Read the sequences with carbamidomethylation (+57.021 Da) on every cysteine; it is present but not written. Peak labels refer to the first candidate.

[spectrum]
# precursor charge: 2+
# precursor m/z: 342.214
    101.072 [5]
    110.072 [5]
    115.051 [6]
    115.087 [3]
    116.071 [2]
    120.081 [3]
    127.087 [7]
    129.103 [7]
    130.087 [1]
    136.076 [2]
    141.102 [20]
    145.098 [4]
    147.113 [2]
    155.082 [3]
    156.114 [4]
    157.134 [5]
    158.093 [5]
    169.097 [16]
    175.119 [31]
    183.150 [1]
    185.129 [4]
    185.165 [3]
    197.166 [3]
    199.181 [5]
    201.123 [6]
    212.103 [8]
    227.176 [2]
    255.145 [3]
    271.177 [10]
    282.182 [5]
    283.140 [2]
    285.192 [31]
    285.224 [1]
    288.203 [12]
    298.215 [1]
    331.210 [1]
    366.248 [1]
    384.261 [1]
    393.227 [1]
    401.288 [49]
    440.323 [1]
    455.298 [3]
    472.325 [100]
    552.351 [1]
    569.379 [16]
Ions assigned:
175.119 y1
288.203 y2
401.288 y3
472.325 y4
569.379 y5
285.192 y5++
115.051 b2
212.103 b3
283.140 b4
158.093 y1-NH3
271.177 y2-NH3
384.261 y3-NH3
455.298 y4-NH3
552.351 y5-NH3
255.145 a4
127.087 internal-GP-CO
141.102 internal-PA-CO
155.082 internal-GP
157.134 internal-AL-CO
169.097 internal-PA
185.129 internal-AL
199.181 internal-LL-CO
227.176 internal-LL
282.182 internal-PAL
298.215 internal-ALL
Putative peptide: GGPALLR 0.99
Calculated monoisotopic mass: 682.4126 Da; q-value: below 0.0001; Species: Neurospora crassa

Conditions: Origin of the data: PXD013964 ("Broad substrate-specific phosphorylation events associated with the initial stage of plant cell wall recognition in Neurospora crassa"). Sample origin: Neurospora crassa. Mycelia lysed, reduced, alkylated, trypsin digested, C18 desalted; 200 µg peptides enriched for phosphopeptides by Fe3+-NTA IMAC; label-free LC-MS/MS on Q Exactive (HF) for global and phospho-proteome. Conditions of this sample: strain: FGSC 2489; genotype: wild type; medium: Vogel's salts, pre-grown on 2% sucrose; treatment: D-galacturonic acid + L-rhamnose; dose: 1 mM each; time: 2 minute. Proteolysis: trypsin.